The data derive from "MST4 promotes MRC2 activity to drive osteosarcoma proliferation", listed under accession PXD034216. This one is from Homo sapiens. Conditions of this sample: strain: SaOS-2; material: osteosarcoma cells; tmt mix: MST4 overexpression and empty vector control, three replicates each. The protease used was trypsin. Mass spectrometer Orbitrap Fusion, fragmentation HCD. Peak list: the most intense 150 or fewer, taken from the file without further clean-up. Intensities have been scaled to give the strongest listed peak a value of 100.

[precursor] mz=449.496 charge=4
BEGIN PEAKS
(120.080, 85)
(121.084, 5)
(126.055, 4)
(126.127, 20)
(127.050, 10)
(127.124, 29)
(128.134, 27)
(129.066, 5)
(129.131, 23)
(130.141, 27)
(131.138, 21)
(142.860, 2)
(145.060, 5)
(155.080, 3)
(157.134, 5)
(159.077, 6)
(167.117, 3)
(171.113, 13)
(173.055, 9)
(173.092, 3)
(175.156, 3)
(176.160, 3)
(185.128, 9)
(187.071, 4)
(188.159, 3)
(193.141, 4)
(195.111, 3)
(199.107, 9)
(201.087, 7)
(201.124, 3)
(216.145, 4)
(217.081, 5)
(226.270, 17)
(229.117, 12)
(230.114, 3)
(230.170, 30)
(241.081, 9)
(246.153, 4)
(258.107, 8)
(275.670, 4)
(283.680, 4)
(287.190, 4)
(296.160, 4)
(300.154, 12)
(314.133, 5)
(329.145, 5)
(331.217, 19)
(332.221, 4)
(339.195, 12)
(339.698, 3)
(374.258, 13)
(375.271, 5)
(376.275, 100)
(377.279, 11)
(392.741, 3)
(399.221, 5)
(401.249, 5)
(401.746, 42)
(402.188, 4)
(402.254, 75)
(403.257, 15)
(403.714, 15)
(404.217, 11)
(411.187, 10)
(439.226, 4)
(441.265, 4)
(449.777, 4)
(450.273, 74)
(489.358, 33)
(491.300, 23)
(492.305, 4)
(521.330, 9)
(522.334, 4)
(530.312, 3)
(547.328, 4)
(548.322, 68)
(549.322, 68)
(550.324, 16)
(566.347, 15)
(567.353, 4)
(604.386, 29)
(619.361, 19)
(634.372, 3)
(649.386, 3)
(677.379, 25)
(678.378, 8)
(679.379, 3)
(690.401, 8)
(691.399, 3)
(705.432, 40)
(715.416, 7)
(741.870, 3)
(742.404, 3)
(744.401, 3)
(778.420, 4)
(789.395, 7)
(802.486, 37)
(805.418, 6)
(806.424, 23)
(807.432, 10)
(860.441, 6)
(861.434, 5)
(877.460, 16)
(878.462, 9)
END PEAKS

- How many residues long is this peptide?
  A total of 13 residues.

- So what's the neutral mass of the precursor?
  The value is 1793.955 Da, the product of (m/z − 1.00728) and 4.

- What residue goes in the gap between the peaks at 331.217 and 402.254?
  Observed 71.037, residue mass 71.037, matched to alanine (A).

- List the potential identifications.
  (+229.16)-TAFQEALDAAGDK(+229.16), 99%

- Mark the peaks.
  - 120.080: Imm-F
- 121.084: Imm-F 13C
- 126.127: reporter
- 127.124: reporter
- 128.134: reporter
- 129.066: int AG
- 129.131: reporter
- 130.141: reporter
- 131.138: reporter
- 145.060: int GD-28
- 157.134: int AL-28
- 159.077: int DA-28
- 173.055: int GD
- 173.092: int EA-28
- 185.128: int AL
- 187.071: int DA
- 201.087: int EA
- 201.124: int LD-28
- 229.117: int LD
- 230.114: int QE-28
- 230.170: tag ion
- 246.153: y2(2+)
- 258.107: int QE
- 300.154: int ALD
- 329.145: int QEA
- 331.217: b1
- 332.221: b1 13C
- 374.258: a2
- 376.275: y1
- 377.279: y1 13C
- 402.254: b2
- 403.257: b2 13C
- 491.300: y2
- 492.305: y2 13C
- 521.330: a3
- 522.334: a3 13C
- 530.312: y3-18
- 548.322: y3
- 549.322: b3
- 550.324: b3 13C
- 619.361: y4
- 649.386: a4
- 677.379: b4
- 678.378: b4 13C
- 679.379: b4 13C2
- 690.401: y5
- 691.399: y5 13C
- 789.395: b5-17
- 805.418: y6
- 806.424: b5
- 807.432: b5 13C
- 860.441: b6-17
- 877.460: b6
- 878.462: b6 13C

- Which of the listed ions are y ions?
  y1, y2, y3, y4, y5 and y6.

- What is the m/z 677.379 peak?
  Identity of m/z 677.379: b4 - the first 4 residues (TAFQ), charge 1+.